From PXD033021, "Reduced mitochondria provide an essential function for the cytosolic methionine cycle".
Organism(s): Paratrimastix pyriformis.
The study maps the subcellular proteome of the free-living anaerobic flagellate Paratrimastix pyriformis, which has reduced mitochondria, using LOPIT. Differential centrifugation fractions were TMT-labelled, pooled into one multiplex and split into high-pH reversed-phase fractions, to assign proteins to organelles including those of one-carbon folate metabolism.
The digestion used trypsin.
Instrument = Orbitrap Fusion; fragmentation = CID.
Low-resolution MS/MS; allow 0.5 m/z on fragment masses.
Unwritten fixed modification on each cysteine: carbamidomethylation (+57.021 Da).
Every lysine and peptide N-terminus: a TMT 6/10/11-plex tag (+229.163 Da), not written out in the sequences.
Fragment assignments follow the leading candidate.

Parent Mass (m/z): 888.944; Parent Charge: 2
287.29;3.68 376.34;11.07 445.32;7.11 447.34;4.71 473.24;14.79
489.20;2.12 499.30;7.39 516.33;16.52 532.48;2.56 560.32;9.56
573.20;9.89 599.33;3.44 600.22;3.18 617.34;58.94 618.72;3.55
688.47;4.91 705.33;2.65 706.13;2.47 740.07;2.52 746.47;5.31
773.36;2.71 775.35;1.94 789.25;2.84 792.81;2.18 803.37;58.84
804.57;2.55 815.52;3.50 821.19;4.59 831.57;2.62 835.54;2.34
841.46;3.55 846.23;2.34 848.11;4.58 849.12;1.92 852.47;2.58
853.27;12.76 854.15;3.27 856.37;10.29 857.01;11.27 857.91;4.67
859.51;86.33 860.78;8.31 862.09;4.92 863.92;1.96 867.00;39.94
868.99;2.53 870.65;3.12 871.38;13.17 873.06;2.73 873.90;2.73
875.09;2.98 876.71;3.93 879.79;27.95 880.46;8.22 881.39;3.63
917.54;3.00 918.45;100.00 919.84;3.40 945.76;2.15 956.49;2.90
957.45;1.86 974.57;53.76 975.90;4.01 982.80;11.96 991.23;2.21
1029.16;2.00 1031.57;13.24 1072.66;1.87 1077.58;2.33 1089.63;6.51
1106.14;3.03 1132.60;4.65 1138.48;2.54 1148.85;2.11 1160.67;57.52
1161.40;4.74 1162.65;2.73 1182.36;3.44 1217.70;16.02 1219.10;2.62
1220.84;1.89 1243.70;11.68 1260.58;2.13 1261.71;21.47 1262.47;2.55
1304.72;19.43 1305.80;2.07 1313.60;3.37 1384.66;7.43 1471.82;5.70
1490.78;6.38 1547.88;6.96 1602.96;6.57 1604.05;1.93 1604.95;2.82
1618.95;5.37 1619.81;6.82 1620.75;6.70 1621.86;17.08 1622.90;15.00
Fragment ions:
516.33: y4
746.47: y6 +ET
859.51: y7 +L
974.57: y8 +D
1089.63: y9 +D
1160.67: y10 +A
1217.70: y11 +G
1304.72: y12 +S
1490.78: y13 +W
287.29: b1 +G
473.24: b2 +W
560.32: b3 +S
688.47: b5 +GA
803.37: b6 +D
918.45: b7 +D
1031.57: b8 +L
1261.71: b10 +ET
1471.82: b12 +PL
499.30: y4-NH3
841.46: y7-H2O
956.49: y8-H2O
1243.70: b10-H2O
445.32: a2
532.48: a3
1132.60: a9
617.34: y5 or b4
879.79: parent-H2O++
804.57: b6 isotope
1305.80: y12 isotope
Interpretation: GWSGADDLETPLMR - 0.99
Mods: only the fixed ones; Elemental formula: C74[13C]4H122N19[15N]O25S; Calculated mass: 1775.8715 Da; Explained intensity: 64%; Backbone bonds with an ion: 10 of 13; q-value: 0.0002; Protein: Nucleolar pre-ribosomal-associated protein 1 (PAPYR_2787, A0ABQ8UR54); Species: Paratrimastix pyriformis; Observed mass: 1775.873 Da